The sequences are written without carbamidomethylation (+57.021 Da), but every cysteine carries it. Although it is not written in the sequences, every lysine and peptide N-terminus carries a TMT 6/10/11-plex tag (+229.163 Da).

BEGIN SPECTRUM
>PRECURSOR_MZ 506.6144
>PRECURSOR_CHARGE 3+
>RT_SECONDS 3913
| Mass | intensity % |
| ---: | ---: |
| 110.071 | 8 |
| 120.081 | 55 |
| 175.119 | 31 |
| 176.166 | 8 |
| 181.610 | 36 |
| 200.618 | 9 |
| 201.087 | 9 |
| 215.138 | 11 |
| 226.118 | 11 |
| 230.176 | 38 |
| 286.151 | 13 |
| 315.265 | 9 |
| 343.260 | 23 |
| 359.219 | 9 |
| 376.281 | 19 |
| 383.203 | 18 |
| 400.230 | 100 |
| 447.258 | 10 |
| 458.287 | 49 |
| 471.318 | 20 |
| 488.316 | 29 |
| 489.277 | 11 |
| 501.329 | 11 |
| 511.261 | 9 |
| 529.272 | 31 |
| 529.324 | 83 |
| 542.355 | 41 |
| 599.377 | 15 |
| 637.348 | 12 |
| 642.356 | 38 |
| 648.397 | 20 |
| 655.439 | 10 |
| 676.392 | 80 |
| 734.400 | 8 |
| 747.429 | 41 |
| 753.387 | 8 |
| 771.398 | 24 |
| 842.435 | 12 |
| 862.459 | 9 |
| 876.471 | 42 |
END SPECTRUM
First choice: LDAFAELEPQR (99%)
Mods: only the fixed ones
Molecular formula: C65[13C]4H109N16[15N]O21
Theoretical neutral mass: 1516.8088 Da
Matched intensity: 60%
Bonds covered: 7 of 10
Measured neutral mass: 1516.821 Da
Residues whose order the peaks leave open: L1-A3, P9-Q10
Marked peaks: 120.08 F immonium; 175.12 y1+; 200.62 y3++; 201.09 internal-AE; 226.12 internal-PQ; 286.15 y2-NH3+; 383.20 y3-NH3+; 400.23 y3+; 511.26 y4-H2O+; 529.27 y4+; 529.32 b3+; 642.36 y5+; 676.39 b4+; 747.43 b5+; 753.39 y6-H2O+; 771.40 y6+; 842.44 y7+; 876.47 b6+

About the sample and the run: Material from Escherichia coli was analysed. DH5-alpha E. coli grown in LB, lysed, trypsin-digested, TMT-labelled and multiplexed with varying carrier proteome and BSA; analysed on Orbitrap Fusion by data-dependent MS2 or SPS-MS3 with real-time search. Conditions of this sample: strain: DH5-alpha; material: cell lysate digest; medium: LB broth. The proteins had been digested by trypsin. Fragmentation was carried out by HCD, with Orbitrap Fusion as the instrument.